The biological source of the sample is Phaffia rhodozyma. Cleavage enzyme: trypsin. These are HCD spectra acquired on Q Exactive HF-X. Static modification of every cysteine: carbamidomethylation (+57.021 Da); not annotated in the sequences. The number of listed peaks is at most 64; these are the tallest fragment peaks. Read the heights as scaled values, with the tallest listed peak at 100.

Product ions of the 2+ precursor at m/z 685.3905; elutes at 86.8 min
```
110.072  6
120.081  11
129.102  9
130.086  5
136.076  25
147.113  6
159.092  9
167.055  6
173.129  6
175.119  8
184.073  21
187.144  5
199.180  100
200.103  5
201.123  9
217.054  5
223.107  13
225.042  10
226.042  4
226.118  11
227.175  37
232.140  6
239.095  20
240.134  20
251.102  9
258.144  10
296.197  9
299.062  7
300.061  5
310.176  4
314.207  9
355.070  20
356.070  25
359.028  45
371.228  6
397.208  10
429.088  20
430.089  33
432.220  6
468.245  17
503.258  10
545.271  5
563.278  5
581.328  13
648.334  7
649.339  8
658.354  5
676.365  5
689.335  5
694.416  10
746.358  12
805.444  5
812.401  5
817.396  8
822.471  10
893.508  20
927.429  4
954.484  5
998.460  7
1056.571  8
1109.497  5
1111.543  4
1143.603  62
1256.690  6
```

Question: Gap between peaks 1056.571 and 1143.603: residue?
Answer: Subtraction gives 87.032, which matches the residue mass of serine (S) (87.032).

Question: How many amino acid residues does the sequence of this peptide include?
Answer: It has 12 residues.

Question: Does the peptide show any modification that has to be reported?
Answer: The answer is no.

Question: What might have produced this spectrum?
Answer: IISYAQLLASYK - near certain

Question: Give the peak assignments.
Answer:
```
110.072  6 [unknown]
120.081  11 [unknown]
129.102  9 [y1-H2O]
130.086  5 [y1-NH3]
136.076  25 [Y immonium]
147.113  6 [y1]
159.092  9 [unknown]
167.055  6 [unknown]
173.129  6 [int IS-CO]
175.119  8 [unknown]
184.073  21 [unknown]
187.144  5 [unknown]
199.180  100 [a2]
200.103  5 [int AQ]
201.123  9 [int IS]
217.054  5 [unknown]
223.107  13 [int SY-CO]
225.042  10 [unknown]
226.042  4 [unknown]
226.118  11 [unknown]
227.175  37 [b2]
232.140  6 [unknown]
239.095  20 [unknown]
240.134  20 [unknown]
251.102  9 [int SY]
258.144  10 [unknown]
296.197  9 [b3-H2O]
299.062  7 [unknown]
300.061  5 [unknown]
310.176  4 [y2]
314.207  9 [b3]
355.070  20 [unknown]
356.070  25 [unknown]
359.028  45 [unknown]
371.228  6 [unknown]
397.208  10 [y3]
429.088  20 [unknown]
430.089  33 [unknown]
432.220  6 [unknown]
468.245  17 [y4]
503.258  10 [unknown]
545.271  5 [unknown]
563.278  5 [unknown]
581.328  13 [y5]
648.334  7 [unknown]
649.339  8 [unknown]
658.354  5 [b6-H2O]
676.365  5 [b6]
689.335  5 [unknown]
694.416  10 [y6]
746.358  12 [unknown]
805.444  5 [y7-NH3]
812.401  5 [unknown]
817.396  8 [unknown]
822.471  10 [y7]
893.508  20 [y8]
927.429  4 [unknown]
954.484  5 [unknown]
998.460  7 [unknown]
1056.571  8 [y9]
1109.497  5 [unknown]
1111.543  4 [unknown]
1143.603  62 [y10]
1256.690  6 [y11]
```

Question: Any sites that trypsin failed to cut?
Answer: It has none.

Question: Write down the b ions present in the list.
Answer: b2, b3 and b6.

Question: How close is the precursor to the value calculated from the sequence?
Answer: A theoretical m/z of 685.3899 puts the error at +0.8 ppm.